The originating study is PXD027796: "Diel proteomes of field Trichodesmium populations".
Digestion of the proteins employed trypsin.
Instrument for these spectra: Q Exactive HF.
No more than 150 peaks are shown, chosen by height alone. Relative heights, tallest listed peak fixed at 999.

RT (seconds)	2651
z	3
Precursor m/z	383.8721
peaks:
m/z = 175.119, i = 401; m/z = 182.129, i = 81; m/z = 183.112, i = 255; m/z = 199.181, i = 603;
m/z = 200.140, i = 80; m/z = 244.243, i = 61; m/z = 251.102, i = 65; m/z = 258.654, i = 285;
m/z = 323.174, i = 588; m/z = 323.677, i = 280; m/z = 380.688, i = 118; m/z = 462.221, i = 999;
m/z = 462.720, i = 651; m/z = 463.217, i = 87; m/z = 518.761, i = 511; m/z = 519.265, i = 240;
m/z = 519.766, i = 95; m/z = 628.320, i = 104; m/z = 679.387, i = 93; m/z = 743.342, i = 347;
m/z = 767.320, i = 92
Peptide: IIYN[+0.9840]ENARR
Match confidence: 0.99
Modifications: deamidation on N4
Formula: C49H80N16O16
Theoretical neutral mass: 1148.5938 Da
Mass error: +0.6 ppm
Bonds covered: 6 of 8
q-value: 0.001
Marked peaks: 175.119: y1 | 258.654: y4++ | 323.174: y5++ | 380.688: y6++ | 462.221: y7++ | 518.761: y8++ | 628.320: y5-NH3 | 743.342: y6-NH3 | 199.181: a2 | 323.677: y5++ M+1 | 462.720: y7++ M+1 | 463.217: y7++ M+2 | 519.265: y8++ M+1 | 519.766: y8++ M+2